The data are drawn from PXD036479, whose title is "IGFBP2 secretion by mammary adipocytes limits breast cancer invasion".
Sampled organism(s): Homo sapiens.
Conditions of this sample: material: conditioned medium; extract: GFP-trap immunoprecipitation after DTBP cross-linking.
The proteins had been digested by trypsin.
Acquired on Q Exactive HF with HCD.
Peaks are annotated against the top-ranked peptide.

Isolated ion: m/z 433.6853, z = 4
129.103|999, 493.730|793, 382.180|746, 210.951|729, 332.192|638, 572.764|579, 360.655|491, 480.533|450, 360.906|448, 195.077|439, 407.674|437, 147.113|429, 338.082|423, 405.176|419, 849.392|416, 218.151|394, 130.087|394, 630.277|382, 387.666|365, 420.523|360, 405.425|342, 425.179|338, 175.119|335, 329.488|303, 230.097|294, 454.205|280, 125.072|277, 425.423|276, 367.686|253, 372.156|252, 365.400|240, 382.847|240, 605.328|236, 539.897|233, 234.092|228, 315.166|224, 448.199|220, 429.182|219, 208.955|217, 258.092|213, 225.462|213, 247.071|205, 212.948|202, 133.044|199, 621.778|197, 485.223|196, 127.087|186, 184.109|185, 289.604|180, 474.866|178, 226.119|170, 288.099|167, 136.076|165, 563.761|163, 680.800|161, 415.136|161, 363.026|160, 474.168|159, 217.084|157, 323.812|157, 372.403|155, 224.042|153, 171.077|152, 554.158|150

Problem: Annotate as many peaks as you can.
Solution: 147.113 y1 +K, 218.151 y2 +A, 332.192 y3 +N, 367.686 y6 2+ +C(cam)NK, 849.392 y7 +D, 493.730 y8 2+ +H, 329.488 y8 3+, 572.764 y10 2+ +GT, 382.180 y10 3+, 630.277 y11 2+ +D, 420.523 y11 3+, 680.800 y12 2+ +T, 454.205 y12 3+, 539.897 y14 3+ +PC(cam), 405.176 y14 4+, 129.103 y1-H2O, 130.087 y1-NH3, 315.166 y3-NH3, 563.761 y10-H2O 2+, 195.077 b2-NH3, 184.109 a2, 429.182 prec-H2O 4+, 474.168 int(PC(cam)TD), 133.044 imm C(cam), 405.425 y14 4+ M+1

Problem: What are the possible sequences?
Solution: NPC(cam)TDGTHDC(cam)NKNAK, firm, 99%